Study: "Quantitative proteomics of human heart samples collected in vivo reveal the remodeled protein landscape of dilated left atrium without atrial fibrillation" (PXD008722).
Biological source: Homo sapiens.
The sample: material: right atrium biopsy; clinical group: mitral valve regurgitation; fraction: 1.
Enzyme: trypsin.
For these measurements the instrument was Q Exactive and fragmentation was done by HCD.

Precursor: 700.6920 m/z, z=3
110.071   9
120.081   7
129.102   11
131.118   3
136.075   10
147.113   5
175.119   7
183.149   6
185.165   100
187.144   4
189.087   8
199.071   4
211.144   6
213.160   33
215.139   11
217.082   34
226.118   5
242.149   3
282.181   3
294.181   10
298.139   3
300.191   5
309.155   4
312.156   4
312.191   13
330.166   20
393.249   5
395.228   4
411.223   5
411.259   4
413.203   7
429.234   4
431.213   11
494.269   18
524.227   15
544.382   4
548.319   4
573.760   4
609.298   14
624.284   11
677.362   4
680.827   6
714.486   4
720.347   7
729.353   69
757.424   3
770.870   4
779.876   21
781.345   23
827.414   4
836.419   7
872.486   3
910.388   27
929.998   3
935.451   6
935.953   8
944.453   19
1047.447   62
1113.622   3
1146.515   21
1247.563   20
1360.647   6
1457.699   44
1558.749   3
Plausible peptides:
1. LVSELTPLTVHEGDDATFR - confident, 99%
PTMs: none | Molecular formula: C92H146N24O32 | Calculated monoisotopic mass: 2099.0535 Da | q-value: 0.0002 | From protein: Obscurin-like protein 1 (OBSL1, O75147) | Location: 1362-1380 | Organism: Homo sapiens | Observed mass: 2099.054 Da | Order not fixed by the main ion series: L1-V2, G13-D14, A16-F18
Peak annotations:
110.071   9 <imm. H>
120.081   7 <imm. F>
129.102   11 <none>
131.118   3 <none>
136.075   10 <none>
147.113   5 <none>
175.119   7 <y1>
183.149   6 <internal PL-CO>
185.165   100 <a2>
187.144   4 <internal LT-CO>
189.087   8 <internal SE-CO>
199.071   4 <internal SE-H2O>
211.144   6 <internal PL>
213.160   33 <b2>
215.139   11 <internal LT>
217.082   34 <internal SE>
226.118   5 <none>
242.149   3 <none>
282.181   3 <b3-H2O>
294.181   10 <internal LTP-H2O>
298.139   3 <none>
300.191   5 <b3>
309.155   4 <none>
312.156   4 <internal SEL-H2O>
312.191   13 <internal LTP>
330.166   20 <internal SEL>
393.249   5 <none>
395.228   4 <none>
411.223   5 <b4-H2O>
411.259   4 <internal PLTV>
413.203   7 <none>
429.234   4 <b4>
431.213   11 <internal SELT>
494.269   18 <y4>
524.227   15 <y9²⁺>
544.382   4 <none>
548.319   4 <internal PLTVH>
573.760   4 <y10²⁺>
609.298   14 <y5>
624.284   11 <y11²⁺>
677.362   4 <internal PLTVHE>
680.827   6 <y12²⁺>
714.486   4 <none>
720.347   7 <y13-H2O²⁺>
729.353   69 <y13²⁺>
757.424   3 <none>
770.870   4 <y14-H2O²⁺>
779.876   21 <y14²⁺>
781.345   23 <y7>
827.414   4 <y15-H2O²⁺>
836.419   7 <y15²⁺>
872.486   3 <none>
910.388   27 <y8>
929.998   3 <none>
935.451   6 <y17-H2O²⁺>
935.953   8 <y17-H2O²⁺+i>
944.453   19 <y17²⁺>
1047.447   62 <y9>
1113.622   3 <none>
1146.515   21 <y10>
1247.563   20 <y11>
1360.647   6 <y12>
1457.699   44 <y13>
1558.749   3 <y14>